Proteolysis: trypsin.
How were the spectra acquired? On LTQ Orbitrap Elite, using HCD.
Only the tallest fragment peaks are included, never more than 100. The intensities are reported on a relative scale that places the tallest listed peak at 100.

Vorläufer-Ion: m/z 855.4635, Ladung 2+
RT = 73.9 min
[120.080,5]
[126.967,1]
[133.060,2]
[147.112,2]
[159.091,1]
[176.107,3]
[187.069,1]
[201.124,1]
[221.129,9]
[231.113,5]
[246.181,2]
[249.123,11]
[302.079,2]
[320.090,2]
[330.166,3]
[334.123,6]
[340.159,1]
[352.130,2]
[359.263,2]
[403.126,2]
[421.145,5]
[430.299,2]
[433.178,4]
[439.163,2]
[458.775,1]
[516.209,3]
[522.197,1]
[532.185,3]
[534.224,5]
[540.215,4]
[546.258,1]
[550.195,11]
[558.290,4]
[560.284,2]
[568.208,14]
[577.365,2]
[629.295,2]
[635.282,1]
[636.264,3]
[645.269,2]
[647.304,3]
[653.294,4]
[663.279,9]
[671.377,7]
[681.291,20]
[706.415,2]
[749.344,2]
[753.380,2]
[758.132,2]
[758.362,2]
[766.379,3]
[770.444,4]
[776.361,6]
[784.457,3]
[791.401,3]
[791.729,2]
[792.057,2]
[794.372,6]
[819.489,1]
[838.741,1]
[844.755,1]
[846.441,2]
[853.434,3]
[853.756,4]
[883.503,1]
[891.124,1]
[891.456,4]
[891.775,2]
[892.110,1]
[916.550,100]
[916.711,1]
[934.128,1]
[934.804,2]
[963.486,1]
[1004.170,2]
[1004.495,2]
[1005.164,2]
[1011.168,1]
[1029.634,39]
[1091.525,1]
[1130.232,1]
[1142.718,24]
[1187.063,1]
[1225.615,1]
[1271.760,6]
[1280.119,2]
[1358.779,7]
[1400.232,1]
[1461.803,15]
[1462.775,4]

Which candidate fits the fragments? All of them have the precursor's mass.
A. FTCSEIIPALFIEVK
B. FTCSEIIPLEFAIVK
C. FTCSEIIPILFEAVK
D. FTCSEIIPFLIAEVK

FTCSEIIPLEFAIVK, candidate B. The b and y ions that match come to 16 for A, 21 for B, 18 for C and 16 for D.

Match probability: 99%
Marked peaks: 120.080 [imm. F], 147.112 [y1], 221.129 [a2], 231.113 [b2-H2O], 246.181 [y2], 249.123 [b2], 302.079 [int. CSE-H2O], 320.090 [int. CSE], 330.166 [int. SEI], 334.123 [b3-H2O], 352.130 [b3], 359.263 [y3], 430.299 [y4], 439.163 [b4], 458.775 [y8^2], 540.215 [a5], 550.195 [b5-H2O], 558.290 [int. PLEFA], 568.208 [b5], 577.365 [y5], 653.294 [a6], 663.279 [b6-H2O], 671.377 [y12-NH3^2], 681.291 [b6], 706.415 [y6], 766.379 [a7], 776.361 [b7-H2O], 794.372 [b7], 819.489 [y7], 846.441 [p-H2O^2], 916.550 [y8], 1004.495 [b9], 1029.634 [y9], 1142.718 [y10], 1271.760 [y11], 1358.779 [y12], 1461.803 [y13]